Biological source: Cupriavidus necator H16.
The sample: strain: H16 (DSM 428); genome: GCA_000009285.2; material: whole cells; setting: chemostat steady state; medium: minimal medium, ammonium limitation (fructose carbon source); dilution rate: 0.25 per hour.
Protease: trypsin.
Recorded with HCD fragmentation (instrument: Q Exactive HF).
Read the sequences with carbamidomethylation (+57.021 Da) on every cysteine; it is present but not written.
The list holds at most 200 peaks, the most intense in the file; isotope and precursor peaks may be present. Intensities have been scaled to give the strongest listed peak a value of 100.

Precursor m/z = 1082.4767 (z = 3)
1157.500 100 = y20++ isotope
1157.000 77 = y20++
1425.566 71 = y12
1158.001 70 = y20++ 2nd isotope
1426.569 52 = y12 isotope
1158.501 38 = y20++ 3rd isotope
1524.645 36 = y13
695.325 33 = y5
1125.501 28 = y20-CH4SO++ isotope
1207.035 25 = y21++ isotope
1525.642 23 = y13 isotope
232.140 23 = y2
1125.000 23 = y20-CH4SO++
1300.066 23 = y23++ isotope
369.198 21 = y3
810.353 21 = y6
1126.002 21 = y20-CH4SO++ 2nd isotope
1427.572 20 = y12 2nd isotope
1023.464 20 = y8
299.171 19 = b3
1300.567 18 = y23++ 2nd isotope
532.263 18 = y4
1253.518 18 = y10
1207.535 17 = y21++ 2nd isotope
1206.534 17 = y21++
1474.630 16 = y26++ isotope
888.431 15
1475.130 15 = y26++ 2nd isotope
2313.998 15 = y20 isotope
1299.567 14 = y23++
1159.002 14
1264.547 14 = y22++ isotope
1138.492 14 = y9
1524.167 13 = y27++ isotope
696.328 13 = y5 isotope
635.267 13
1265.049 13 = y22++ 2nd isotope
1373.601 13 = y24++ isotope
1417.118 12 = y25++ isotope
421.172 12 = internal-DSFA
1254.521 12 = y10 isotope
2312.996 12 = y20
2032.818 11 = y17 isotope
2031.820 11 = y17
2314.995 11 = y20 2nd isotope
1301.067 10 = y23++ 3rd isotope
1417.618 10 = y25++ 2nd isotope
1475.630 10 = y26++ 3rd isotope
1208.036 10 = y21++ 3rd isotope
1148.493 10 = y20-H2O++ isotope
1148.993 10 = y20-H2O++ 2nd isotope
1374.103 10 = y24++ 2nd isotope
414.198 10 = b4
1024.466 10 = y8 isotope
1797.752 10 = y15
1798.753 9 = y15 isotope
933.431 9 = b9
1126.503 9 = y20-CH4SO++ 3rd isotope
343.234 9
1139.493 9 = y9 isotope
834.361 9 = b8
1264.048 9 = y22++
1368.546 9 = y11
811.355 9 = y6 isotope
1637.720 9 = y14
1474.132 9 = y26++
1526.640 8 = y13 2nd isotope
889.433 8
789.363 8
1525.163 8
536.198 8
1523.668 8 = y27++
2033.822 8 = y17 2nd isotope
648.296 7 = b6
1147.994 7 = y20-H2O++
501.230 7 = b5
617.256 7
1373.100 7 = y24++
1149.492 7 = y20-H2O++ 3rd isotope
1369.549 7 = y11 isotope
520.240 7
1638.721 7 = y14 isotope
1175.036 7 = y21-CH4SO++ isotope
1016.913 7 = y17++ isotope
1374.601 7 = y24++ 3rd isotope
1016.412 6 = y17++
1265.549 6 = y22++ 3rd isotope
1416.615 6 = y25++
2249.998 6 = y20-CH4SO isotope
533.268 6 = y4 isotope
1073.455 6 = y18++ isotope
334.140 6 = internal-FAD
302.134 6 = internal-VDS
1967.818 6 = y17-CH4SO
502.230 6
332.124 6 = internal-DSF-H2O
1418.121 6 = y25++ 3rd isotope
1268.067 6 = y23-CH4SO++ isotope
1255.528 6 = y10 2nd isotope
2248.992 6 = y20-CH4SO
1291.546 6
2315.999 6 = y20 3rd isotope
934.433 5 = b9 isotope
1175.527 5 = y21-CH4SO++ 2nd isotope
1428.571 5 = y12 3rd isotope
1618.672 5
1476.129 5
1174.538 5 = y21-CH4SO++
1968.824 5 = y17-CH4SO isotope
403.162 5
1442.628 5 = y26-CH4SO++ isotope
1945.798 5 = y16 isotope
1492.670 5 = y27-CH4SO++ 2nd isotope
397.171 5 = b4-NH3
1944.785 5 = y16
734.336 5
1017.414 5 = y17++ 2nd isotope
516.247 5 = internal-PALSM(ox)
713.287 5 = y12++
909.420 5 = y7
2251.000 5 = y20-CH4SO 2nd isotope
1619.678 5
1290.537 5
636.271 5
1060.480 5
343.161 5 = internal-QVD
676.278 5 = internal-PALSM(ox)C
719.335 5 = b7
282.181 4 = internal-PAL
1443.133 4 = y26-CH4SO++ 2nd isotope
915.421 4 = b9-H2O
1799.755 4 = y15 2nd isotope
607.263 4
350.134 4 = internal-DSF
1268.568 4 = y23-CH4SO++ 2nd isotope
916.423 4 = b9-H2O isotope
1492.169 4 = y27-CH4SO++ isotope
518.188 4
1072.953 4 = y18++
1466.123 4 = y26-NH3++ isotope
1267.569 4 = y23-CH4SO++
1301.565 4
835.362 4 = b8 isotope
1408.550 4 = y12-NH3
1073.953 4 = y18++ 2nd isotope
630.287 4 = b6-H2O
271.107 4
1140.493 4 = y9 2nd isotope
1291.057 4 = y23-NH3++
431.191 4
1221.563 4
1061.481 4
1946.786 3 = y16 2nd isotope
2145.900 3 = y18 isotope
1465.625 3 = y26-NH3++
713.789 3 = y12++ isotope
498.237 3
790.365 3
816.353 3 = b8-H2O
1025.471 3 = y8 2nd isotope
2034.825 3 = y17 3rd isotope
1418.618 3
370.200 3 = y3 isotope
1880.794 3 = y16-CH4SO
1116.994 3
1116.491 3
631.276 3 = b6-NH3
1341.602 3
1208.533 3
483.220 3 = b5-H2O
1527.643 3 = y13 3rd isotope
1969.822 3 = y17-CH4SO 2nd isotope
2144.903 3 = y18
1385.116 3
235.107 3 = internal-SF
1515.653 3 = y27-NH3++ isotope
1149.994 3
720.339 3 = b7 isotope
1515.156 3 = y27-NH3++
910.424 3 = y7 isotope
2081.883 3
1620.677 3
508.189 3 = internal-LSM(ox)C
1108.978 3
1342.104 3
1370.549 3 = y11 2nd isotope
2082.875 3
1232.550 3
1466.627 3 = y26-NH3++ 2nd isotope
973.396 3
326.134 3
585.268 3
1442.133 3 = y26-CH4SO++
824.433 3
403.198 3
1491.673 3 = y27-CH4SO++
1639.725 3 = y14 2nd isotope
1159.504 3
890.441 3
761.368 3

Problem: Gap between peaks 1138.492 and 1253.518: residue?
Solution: The interval measures 115.026 and matches aspartate (D), residue mass 115.027.

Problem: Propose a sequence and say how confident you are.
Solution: AQVDSFADVPALSM(ox)CLVGDDDNVDYYHGR, confident, 99%

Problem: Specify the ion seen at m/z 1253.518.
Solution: The peak at m/z 1253.518 comes from y10, that is, the last 10 residues (DDNVDYYHGR), charge 1+.